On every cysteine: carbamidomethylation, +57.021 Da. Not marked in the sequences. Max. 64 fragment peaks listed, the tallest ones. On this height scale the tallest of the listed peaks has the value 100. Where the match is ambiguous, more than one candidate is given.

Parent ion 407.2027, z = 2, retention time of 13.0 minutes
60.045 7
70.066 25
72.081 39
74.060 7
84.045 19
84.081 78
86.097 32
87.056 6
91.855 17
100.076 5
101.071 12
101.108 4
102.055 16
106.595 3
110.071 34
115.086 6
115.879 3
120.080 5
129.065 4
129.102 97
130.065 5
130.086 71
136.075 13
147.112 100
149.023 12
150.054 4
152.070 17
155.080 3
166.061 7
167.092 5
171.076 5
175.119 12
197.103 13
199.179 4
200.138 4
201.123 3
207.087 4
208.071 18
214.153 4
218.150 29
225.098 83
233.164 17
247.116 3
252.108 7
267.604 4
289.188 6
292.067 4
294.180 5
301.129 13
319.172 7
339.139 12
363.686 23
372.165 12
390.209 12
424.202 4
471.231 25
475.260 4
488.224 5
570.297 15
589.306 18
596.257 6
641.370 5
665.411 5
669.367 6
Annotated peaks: 147.112 y1, 218.150 y2, 289.188 y3, 475.260 y4, 589.306 y5, 363.686 y6++, 225.098 b2, 339.139 b3, 596.257 b5, 129.102 y1-H2O, 130.086 y1-NH3, 200.138 y2-H2O, 201.123 y2-NH3, 207.087 b2-H2O, 60.045 a1, 197.103 a2, 372.165 int NWA, 84.081 imm. K-NH3, 87.056 imm. N, 101.108 imm. K, 110.071 imm. H
Suggested sequence: SHNWAAK
Confidence in the match: almost certain
Formula: C36H52N12O10 | Calculated mass: 812.3929 Da | Precursor mass error: -2.6 ppm | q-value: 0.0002 | From protein: Large ribosomal subunit protein eL37B (RPL37B, P51402) | Species: Saccharomyces cerevisiae | Neutral mass: 812.391 Da | Order not fixed by the main ion series: none

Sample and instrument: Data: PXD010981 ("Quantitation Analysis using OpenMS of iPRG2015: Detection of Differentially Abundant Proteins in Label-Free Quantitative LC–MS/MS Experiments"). The sample analysed here came from Saccharomyces cerevisiae. Conditions of this sample: strain: S288c (ATCC 204508); material: tryptic digest of whole cells with spiked-in protein digests; spike-in mixture: sample 1. The digesting enzyme was trypsin. For these measurements the instrument was Q Exactive and fragmentation was done by HCD.